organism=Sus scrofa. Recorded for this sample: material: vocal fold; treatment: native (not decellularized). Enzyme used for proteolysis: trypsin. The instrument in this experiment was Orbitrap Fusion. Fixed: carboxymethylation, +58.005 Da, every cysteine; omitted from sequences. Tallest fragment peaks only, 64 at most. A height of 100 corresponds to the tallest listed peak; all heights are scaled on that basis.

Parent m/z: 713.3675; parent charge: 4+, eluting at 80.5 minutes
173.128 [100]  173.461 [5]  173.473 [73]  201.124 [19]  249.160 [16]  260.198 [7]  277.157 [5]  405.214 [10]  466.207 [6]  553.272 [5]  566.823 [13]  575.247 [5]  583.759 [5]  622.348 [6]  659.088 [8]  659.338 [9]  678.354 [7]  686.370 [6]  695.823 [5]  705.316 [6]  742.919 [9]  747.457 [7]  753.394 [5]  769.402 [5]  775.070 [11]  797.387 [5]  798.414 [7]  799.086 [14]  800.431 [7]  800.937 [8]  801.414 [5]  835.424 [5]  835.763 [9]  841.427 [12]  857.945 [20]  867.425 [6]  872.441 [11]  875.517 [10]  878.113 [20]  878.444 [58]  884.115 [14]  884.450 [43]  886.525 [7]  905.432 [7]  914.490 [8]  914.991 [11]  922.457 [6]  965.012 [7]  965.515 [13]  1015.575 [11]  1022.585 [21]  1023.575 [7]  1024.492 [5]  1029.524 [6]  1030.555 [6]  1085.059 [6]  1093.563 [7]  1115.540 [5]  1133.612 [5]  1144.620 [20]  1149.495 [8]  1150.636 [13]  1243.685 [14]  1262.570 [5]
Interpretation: SLQEAHQQTLDDLQVEEDKVNGLIK
Probability correct: 0.99
Elemental formula: C121H200N34O45; Error: +0.1 ppm; Measured neutral mass: 2849.441 Da
Matched peaks: 260.198 [y2] | 1015.575 [y9] | 1144.620 [y10] | 1243.685 [y11] | 622.348 [y11(2+)] | 686.370 [y12(2+)] | 742.919 [y13(2+)] | 800.431 [y14(2+)] | 857.945 [y15(2+)] | 914.490 [y16(2+)] | 965.012 [y17(2+)] | 798.414 [y21(3+)] | 841.427 [y22(3+)] | 884.115 [y23(3+)] | 201.124 [b2] | 173.128 [a2] | 466.207 [int QEAH] | 800.937 [y14(2+)+i] | 884.450 [y23(3+)+i] | 914.991 [y16(2+)+i] | 965.515 [y17(2+)+i]